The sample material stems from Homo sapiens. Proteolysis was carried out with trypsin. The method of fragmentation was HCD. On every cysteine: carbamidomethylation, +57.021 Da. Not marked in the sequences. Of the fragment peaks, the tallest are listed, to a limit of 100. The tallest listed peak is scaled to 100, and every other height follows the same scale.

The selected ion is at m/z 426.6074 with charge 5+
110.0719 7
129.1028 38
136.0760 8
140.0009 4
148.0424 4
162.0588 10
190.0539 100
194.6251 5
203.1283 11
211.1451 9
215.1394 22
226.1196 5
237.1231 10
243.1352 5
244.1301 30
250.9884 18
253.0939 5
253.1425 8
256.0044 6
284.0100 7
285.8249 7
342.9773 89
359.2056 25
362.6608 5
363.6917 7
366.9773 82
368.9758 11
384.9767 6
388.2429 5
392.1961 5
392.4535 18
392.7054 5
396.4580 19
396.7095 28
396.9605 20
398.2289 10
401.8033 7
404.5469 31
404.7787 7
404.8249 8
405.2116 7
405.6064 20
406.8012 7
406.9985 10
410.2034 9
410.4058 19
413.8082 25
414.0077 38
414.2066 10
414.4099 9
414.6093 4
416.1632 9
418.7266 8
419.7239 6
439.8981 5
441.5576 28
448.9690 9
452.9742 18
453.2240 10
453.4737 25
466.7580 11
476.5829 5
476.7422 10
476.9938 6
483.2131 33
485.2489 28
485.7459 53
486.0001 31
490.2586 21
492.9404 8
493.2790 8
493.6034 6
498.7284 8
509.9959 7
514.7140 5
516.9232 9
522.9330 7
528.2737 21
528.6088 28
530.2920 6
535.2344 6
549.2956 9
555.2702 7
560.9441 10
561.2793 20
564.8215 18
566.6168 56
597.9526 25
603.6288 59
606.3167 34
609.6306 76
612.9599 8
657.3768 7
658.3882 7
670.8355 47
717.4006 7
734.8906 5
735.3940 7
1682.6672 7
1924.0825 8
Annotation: 110.0719 imm. H | 162.0588 a1 | 190.0539 b1 | 194.6251 y3++ | 359.2056 y6++ | 388.2429 y3 | 404.5469 y10+++ | 413.8082 prec-CH4SO^5 | 414.0077 prec-CH4SO^5 M+1 | 414.2066 prec-CH4SO^5 M+2 | 414.4099 prec-CH4SO^5 M+3 | 418.7266 y7-H2O++ | 483.2131 b4-CH4SO | 485.2489 y8++ | 490.2586 y12+++ | 528.2737 y13+++ | 528.6088 y13+++ M+1 | 549.2956 y9++ | 566.6168 y14+++ | 606.3167 y10++ | 609.6306 y15+++ | 670.8355 y11++ | 717.4006 y6 | 734.8906 y12++ | 735.3940 y12++ M+1
Proposed peptide: (ac)-M(ox)IEDNKENKDHSLERGR
How sure: secure, 99%
Also possible: none found
Formula: C85H141N29O33S | Theoretical neutral mass: 2127.9967 Da | Precursor mass error: +1.8 ppm | Protein: Tryptophan 5-hydroxylase 1 (TPH1, P17752) | Residues: 1-17 | Neutral mass: 2128.001 Da | Residues whose order the peaks leave open: D10-H11, S12-E14, R15-R17